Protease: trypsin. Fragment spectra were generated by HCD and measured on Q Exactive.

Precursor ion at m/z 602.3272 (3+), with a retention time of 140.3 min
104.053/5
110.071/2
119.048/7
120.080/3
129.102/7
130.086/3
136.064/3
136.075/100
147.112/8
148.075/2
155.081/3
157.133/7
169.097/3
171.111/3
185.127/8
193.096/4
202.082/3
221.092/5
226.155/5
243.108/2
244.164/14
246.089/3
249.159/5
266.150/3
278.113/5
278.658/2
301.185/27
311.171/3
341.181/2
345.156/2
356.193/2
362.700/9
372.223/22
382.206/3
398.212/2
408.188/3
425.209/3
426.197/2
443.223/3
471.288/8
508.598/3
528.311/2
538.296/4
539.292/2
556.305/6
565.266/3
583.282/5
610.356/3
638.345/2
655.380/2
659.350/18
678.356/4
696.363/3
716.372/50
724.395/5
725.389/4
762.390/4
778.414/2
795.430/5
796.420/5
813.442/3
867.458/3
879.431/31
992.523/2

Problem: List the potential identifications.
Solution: {"LGANSLVSAIYGGMVAGPK": "99%"}

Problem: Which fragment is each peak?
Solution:
* 136.075 = immonium Y
* 716.372 = y8
* 879.431 = y9
* 301.185 = y3
* 372.223 = y4
* 659.350 = y7
* 244.164 = y2
* 471.288 = y5
* 185.127 = internal AI
* 147.112 = y1
* 129.102 = y1-H2O
* 157.133 = internal AI-CO
* 556.305 = b6
* 226.155 = y2-H2O
* 724.395 = b8-H2O
* 278.113 = internal YGG
* 104.053 = immonium M
* 795.430 = b9-H2O
* 221.092 = internal YG
* 796.420 = b9-NH3
* 725.389 = y15++
* 193.096 = internal YG-CO
* 538.296 = b6-H2O
* 813.442 = b9
* 130.086 = y1-NH3
* 155.081 = internal GP
* 443.223 = b5
* 171.111 = b2
* 425.209 = b5-H2O
* 246.089 = internal GGM
* 202.082 = internal NS
* 356.193 = b4
* 243.108 = internal GAN
* 992.523 = y10
* 655.380 = b7
* 345.156 = internal GGMV
* 426.197 = b5-NH3
* 528.311 = a6
* 638.345 = b7-NH3

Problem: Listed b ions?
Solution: b2, b4, b5, b6, b7 and b9.

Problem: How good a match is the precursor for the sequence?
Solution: The calculated m/z comes out at 602.3257, for an error of +2.5 ppm.